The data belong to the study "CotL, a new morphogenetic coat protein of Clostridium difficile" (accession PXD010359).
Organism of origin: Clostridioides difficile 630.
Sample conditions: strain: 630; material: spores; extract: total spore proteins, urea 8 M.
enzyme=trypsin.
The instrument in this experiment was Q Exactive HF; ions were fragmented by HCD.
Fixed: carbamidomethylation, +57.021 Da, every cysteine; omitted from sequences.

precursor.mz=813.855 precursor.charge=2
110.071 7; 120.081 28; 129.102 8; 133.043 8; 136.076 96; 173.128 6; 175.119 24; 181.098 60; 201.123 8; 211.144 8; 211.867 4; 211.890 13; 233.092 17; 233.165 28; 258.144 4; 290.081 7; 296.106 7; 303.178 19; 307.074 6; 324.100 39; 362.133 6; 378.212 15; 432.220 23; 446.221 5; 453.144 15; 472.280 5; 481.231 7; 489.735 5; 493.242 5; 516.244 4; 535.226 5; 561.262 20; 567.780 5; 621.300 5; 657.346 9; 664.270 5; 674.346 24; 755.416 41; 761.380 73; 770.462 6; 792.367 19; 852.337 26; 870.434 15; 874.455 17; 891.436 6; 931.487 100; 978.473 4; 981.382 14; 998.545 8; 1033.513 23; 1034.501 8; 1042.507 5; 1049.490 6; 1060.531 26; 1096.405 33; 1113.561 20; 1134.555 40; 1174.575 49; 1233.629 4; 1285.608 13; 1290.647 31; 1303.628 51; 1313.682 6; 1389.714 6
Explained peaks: 175.119 y1 +R, 303.178 y3 +GA, 432.220 y4 +E, 561.262 y5 +E, 674.346 y6 +L, 761.380 y7 +S, 874.455 y8 +L, 931.487 y9 +G, 1060.531 y10 +E, 1174.575 y11 +N, 1303.628 y12 +E, 324.100 b2 +YC, 453.144 b3 +E, 1042.507 y10-H2O, 1285.608 y12-H2O, 296.106 a2, 173.128 int(LS-CO), 201.123 int(LS), 258.144 int(GLS), 290.081 int(CE), 133.043 C(cam) immonium, 136.076 Y immonium
Likeliest peptide: YCENEGLSLEEGAR
Match confidence: almost certain
Competing matches: -
Modifications: only the fixed ones
Chemical formula: C66H103N19O27S
Monoisotopic mass: 1625.6992 Da
Share of listed intensity explained: 52%
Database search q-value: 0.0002
Source protein: tRNA(Ile)-lysidine synthase (tilS, Q181G3)
Location: 92-105